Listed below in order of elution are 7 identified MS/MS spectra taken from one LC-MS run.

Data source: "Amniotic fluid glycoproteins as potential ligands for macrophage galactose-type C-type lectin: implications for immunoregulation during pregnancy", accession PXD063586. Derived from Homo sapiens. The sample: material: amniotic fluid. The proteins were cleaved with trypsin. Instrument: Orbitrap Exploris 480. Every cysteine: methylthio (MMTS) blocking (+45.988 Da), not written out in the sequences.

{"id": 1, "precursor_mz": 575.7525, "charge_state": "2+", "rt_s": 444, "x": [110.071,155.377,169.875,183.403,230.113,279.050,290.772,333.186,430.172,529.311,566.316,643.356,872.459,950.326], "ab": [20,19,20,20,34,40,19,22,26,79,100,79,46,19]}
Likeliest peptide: CETQNPVSAR
Assignment confidence: probable
Other contenders: none close
Peaks accounted for:
mz,ion
230.113,TQ internal
279.050,b2+
333.186,y3+
529.311,y5+
643.356,y6+
872.459,y8+

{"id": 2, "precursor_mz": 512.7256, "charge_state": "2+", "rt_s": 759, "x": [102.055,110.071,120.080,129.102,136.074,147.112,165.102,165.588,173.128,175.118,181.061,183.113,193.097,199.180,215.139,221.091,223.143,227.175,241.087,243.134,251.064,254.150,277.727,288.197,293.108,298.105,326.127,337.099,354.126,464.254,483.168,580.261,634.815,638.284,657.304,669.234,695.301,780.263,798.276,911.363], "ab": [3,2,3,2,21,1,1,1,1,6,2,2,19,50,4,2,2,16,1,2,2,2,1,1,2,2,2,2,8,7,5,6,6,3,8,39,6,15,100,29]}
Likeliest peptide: LLESEECR
Assignment confidence: probable
Other contenders: none close
Peaks accounted for:
mz,ion
102.055,immonium E
175.118,y1+
199.180,a2+
215.139,LE-CO internal
227.175,b2+
243.134,LE internal
669.234,y5+
780.263,y6-H2O+
798.276,y6+
911.363,y7+

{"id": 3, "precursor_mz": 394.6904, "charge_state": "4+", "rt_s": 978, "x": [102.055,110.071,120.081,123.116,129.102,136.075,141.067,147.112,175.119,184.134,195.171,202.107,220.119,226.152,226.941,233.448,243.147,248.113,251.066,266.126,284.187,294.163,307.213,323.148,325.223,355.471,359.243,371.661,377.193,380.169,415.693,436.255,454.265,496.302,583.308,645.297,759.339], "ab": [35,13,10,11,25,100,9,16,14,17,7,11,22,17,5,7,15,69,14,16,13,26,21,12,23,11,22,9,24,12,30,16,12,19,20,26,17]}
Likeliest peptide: KPVEEYANCHLAR
Assignment confidence: secure
Other contenders: none close
Peaks accounted for:
mz,ion
102.055,immonium E
110.071,immonium H
136.075,immonium Y
175.119,y1+
226.152,b2+
307.213,b3-H2O+
323.148,y5++
325.223,b3+
359.243,y3+
371.661,y6-NH3++
380.169,y6++
415.693,y7++
436.255,b4-H2O+
454.265,b4+
496.302,y4+
583.308,b5+
645.297,y5+
759.339,y6+

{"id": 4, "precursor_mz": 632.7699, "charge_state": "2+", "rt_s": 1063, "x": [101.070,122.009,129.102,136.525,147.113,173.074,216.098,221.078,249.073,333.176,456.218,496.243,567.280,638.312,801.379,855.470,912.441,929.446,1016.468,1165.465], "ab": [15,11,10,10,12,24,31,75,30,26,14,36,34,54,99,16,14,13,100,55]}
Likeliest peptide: VCSQYAAYGEK
Assignment confidence: secure
Other contenders: none close
Peaks accounted for:
mz,ion
101.070,immonium Q
129.102,y1-H2O+
147.113,y1+
216.098,SQ internal
221.078,a2+
249.073,b2+
333.176,y3+
456.218,y8-H2O++
496.243,y4+
567.280,y5+
638.312,y6+
801.379,y7+
929.446,y8+
1016.468,y9+
1165.465,y10+

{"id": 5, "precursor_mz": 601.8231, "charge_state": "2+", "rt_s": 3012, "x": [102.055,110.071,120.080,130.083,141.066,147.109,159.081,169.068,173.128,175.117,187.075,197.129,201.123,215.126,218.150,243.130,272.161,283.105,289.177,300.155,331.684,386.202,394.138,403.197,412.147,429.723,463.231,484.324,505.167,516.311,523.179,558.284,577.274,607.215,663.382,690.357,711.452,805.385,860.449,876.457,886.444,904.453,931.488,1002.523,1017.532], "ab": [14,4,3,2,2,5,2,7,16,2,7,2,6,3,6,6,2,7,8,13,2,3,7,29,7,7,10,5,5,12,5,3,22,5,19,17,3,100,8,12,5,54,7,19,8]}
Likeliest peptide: TVAACNLPIVR
Assignment confidence: probable
Other contenders: none close
Peaks accounted for:
mz,ion
173.128,a2+
175.117,y1+
201.123,b2+
272.161,b3+
484.324,y4+
711.452,y6+
860.449,y7+
931.488,y8+
1002.523,y9+

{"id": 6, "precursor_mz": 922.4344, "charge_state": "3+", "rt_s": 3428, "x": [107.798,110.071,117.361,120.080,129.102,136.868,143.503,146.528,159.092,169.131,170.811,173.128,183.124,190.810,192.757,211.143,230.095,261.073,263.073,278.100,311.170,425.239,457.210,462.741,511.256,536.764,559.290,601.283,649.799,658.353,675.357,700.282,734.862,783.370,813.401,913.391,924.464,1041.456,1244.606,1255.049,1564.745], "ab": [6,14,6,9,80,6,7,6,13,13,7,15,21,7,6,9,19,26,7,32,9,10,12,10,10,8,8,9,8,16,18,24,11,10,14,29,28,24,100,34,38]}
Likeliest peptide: CKPVNTFVHEPLVDVQNVCFQEK
Assignment confidence: probable
Other contenders: none close
Peaks accounted for:
mz,ion
110.071,immonium H
120.080,immonium F
129.102,y1-H2O+
211.143,PL internal
261.073,b2-NH3+
278.100,b2+
311.170,PVN internal
425.239,PLVD internal
536.764,b9++
559.290,PVNTF internal
601.283,b10++
649.799,b11++
658.353,PVNTFV internal
700.282,y5+
813.401,b14++
913.391,y7+
1041.456,y8+
1244.606,y21++
1564.745,y13+

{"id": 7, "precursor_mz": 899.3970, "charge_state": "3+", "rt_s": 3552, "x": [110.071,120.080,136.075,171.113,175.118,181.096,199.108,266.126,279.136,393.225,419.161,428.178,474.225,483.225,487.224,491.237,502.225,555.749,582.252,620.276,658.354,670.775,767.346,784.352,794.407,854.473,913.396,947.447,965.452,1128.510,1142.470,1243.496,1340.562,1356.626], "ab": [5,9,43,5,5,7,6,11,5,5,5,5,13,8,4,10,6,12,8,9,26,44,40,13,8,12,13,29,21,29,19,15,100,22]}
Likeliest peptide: HQPQEFPTYVEPTNDEICEAFR
Assignment confidence: secure
Other contenders: none close
Peaks accounted for:
mz,ion
110.071,immonium H
120.080,immonium F
136.075,immonium Y
171.113,PT-CO internal
175.118,y1+
181.096,PT-H2O internal
199.108,PT internal
266.126,b2+
393.225,y3+
428.178,PTND internal
474.225,b8-H2O++
483.225,b8++
491.237,b4+
555.749,b9-H2O++
620.276,b5+
670.775,y11++
767.346,b6+
784.352,y6+
913.396,y7+
947.447,b8-H2O+
965.452,b8+
1128.510,b9+
1142.470,y9+
1243.496,y10+
1340.562,y11+
1356.626,b11+